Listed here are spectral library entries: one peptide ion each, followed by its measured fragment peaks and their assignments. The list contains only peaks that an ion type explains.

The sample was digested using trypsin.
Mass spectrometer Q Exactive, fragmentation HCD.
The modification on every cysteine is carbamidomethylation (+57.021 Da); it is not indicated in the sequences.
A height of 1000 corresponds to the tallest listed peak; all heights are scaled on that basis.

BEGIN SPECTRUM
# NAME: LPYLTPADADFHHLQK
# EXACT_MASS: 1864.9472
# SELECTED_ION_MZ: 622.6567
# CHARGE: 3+
m/e;Abund;ion
639.816;1000;y11^2+
120.081;634;imm. F
233.129;468;internal PY-28
261.124;421;internal PY
690.341;421;y12^2+
374.208;338;b3
1278.625;327;y11
136.076;298;imm. Y
183.149;228;a2
211.145;226;b2
249.160;190;internal YL-28
277.156;179;internal YL
525.317;176;y4
147.113;168;y1
584.962;164;y15^3+
110.072;158;imm. H
129.103;152;y1-18
475.255;138;internal PYLT
746.878;130;y13^2+
662.374;113;y5
1110.538;111;y9
215.139;110;internal LT
924.471;105;y7
130.087;104;y1-17
275.172;102;y2
END SPECTRUM
Probability correct: 99%

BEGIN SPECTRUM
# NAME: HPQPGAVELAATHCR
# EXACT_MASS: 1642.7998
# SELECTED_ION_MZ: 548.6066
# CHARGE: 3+
m/e;Abund;ion
175.119;1000;y1
715.332;838;y6
644.295;719;y5
110.072;686;imm. H
816.402;655;b8
102.056;519;imm. E
573.257;508;y4
588.287;403;b6
828.416;327;y7
226.119;321;internal PGA
687.360;316;b7
345.167;268;b3-18
235.120;252;b2
641.325;245;y12^2+
END SPECTRUM
Probability correct: 99%

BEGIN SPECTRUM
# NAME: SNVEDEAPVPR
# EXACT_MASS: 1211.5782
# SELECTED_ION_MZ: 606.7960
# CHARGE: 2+
m/e;Abund;ion
202.083;1000;b2
912.443;701;y8
783.400;520;y7
468.294;422;y4
539.331;309;y5
668.374;260;y6
1011.512;243;y9
272.172;205;y2
301.151;167;b3
894.432;117;y8-18
185.056;92;b2-17
284.124;81;b3-17
102.056;76;imm. E
175.119;76;y1
255.146;64;y2-17
201.124;64;internal VE-28
174.088;56;a2
229.119;54;internal VE
245.076;46;internal ED
895.424;42;y8-17
END SPECTRUM
Probability correct: 99%